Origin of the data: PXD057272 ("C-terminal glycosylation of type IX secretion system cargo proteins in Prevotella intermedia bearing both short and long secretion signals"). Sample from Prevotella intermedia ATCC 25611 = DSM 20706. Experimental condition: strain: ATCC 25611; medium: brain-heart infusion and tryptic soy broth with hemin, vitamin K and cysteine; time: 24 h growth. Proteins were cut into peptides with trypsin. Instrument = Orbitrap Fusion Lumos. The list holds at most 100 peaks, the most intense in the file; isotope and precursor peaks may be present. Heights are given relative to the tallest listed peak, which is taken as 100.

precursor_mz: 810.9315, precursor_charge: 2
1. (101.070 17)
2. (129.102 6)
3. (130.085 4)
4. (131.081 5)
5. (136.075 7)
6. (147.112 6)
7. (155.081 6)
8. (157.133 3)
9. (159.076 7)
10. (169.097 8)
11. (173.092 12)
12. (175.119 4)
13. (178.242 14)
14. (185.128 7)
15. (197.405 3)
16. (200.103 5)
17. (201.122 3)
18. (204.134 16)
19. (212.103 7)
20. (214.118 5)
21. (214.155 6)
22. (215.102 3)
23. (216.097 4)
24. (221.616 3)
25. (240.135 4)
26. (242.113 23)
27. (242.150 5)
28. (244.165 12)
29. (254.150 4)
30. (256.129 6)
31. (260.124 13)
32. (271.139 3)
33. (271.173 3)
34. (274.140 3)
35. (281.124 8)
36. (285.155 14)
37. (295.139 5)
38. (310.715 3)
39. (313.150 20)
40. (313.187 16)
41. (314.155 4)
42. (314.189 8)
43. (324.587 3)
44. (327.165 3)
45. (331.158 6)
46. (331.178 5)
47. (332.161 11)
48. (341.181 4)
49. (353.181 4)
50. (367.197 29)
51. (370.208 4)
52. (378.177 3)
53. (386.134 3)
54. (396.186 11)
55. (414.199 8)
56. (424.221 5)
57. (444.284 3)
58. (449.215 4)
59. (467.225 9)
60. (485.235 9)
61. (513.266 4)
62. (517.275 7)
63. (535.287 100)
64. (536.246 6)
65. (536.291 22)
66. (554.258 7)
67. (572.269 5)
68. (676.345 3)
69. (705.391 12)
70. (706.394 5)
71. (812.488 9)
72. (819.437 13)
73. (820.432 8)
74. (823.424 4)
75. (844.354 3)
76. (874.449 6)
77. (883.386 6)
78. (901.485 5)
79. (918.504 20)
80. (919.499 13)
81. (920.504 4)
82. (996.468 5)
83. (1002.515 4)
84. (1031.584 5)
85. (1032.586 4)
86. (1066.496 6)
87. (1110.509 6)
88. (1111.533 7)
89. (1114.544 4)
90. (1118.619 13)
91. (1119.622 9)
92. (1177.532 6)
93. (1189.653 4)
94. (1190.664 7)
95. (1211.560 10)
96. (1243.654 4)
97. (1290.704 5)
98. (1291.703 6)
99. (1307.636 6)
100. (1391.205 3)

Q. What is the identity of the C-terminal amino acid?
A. The residue is lysine (K).

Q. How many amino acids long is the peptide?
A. 17 amino acid residues.

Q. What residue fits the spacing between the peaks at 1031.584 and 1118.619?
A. For a gap of 87.035, the match is serine (S), with residue mass 87.032.

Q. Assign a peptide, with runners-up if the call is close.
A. SATATASIVNGLPAYGK (0.99)

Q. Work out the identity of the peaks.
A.
ion	m/z
y1+ +K	147.11
y2+ +G	204.13
y3+ +Y	367.20
y5+ +PA	535.29
y7+ +GL	705.39
y8+ +N	819.44
y9+ +V	918.50
y10+ +I	1031.58
y11+ +S	1118.62
y12+ +A	1189.65
y13+ +T	1290.70
b2+ +SA	159.08
b3+ +T	260.12
b4+ +A	331.16
y1-H2O+	129.10
y1-NH3+	130.09
y9-NH3+	901.49
b3-H2O+	242.11
b4-H2O+	313.15
b5-H2O+	414.20
b6-H2O+	485.24
b7-H2O+	572.27
a2+	131.08
int AT-H2O	155.08
int PA	169.10
int AT	173.09
int SI	201.12
int VN	214.12
int TAT-H2O	256.13
int VNG	271.14
int TAT	274.14
int NGL	285.16
int PAY	332.16
imm. Y	136.08
b4-H2O+ isotope	314.16
y5+ isotope	536.29
y7+ isotope	706.39
y10+ isotope	1032.59
y11+ isotope	1119.62
y13+ isotope	1291.70
Likely interfering peptide: NPSITNIMNYYHR (2+), giving y1+ 175.12, b2+ 212.10, b5+ 513.27, y6+ 883.39, y7+ 996.47, y8+ 1110.51, y9+ 1211.56